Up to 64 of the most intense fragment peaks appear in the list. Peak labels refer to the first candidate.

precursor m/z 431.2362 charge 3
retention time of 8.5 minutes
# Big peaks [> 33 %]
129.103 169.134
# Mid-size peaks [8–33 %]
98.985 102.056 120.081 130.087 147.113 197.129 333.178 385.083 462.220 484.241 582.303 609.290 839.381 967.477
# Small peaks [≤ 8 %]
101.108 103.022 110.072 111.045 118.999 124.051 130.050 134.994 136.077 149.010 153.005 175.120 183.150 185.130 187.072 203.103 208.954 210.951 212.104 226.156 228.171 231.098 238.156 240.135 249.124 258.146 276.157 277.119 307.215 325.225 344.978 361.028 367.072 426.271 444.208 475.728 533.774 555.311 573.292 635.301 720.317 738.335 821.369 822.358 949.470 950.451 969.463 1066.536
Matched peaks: y1 +K (147.113); y2 +E (276.157); y3 +G (333.178); y4 +E (462.220); y5 +F (609.290); y6 +E (738.335); y7 +T (839.381); y8 +K (967.477); y8(2+) (484.241); y9 +V (1066.536); y9(2+) (533.774); y10(2+) +P (582.303); b2 +KP (226.156); b3 +V (325.225); b10(2+) (573.292); y1-H2O (129.103); y1-NH3 (130.087); y2-H2O (258.146); y4-H2O (444.208); y6-H2O (720.317); y7-H2O (821.369); y7-NH3 (822.358); y8-H2O (949.470); y8-NH3 (950.451); y8-NH3(2+) (475.728); b3-H2O (307.215); a1 (101.108); internal-PV-CO (169.134); internal-EG (187.072); internal-PV (197.129); internal-TE-CO (203.103); internal-VK (228.171); internal-TE (231.098); internal-EF-CO (249.124); internal-EF (277.119); internal-PVKT (426.271); immonium E (102.056); immonium F (120.081)
Match: KPVKTEFEGEK (0.99)
Formula: C58H94N14O19; Precursor mass error: +3.7 ppm; Species: Kuenenia stuttgartiensis; Stretches of unproven order: none

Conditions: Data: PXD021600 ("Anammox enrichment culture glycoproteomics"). Species in the dataset: Candidatus Kuenenia stuttgartensis and Candidatus Brocadia sapporoensis. Sample conditions: material: enrichment culture biomass. The digesting enzyme was trypsin. MS2 spectra: HCD, acquired on Q Exactive.